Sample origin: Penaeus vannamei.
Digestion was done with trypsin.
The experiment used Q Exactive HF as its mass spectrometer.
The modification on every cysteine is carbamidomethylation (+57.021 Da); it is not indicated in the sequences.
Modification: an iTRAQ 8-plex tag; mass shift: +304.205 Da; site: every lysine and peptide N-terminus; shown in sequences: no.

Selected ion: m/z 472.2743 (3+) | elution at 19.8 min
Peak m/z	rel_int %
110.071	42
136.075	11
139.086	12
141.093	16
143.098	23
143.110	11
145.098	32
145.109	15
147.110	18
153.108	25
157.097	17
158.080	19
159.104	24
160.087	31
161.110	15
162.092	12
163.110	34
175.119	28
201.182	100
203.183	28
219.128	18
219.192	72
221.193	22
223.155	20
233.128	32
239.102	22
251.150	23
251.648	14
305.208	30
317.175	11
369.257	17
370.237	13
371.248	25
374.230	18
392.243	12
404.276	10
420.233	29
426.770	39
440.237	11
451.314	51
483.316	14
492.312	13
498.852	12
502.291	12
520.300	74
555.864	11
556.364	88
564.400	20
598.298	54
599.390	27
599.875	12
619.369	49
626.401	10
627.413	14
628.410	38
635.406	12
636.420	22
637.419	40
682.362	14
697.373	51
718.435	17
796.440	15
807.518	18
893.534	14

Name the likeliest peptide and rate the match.
1. SQVVVGTAHGR: very high, 99%

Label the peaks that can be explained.
  520.300 b2
  598.298 y6
  697.373 y7
  619.369 b3
  110.071 H immonium
  175.119 y1
  718.435 b4
  796.440 y8
  492.312 a2
  392.243 b1
  502.291 b2-H2O
  440.237 y4

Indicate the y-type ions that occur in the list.
y1, y4, y6, y7 and y8.

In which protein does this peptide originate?
WD repeat-containing protein 74 (C7M84_001472, A0A423TTL7), residues 177 to 187.

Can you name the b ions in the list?
b1, b2, b3 and b4.

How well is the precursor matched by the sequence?
Error +1.1 ppm vs. calculated m/z 472.2738.